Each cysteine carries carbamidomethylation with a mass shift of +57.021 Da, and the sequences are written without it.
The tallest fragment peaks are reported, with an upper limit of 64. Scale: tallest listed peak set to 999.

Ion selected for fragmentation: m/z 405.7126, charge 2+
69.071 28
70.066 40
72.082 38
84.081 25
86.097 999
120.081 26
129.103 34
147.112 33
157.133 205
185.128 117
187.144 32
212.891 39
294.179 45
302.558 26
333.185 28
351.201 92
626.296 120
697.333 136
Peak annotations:
- Imm-K-NH3, 84.08
- Imm-L/I, 86.10
- Imm-F, 120.08
- y1-H2O, 129.10
- y1, 147.11
- a2, 157.13
- b2, 185.13
- y2, 294.18
- y3, 351.20
- y6, 626.30
- y7, 697.33
Possible peptides:
1. IAGSMGFK (secure, 99%)
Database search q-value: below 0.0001 | Observed mass: 809.411 Da

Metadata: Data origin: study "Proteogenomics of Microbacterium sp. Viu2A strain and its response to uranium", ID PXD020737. The sample was prepared from Microbacterium sp. The sample: strain: Viu2A. The peptides result from digestion with trypsin. Spectra were acquired on Q Exactive HF.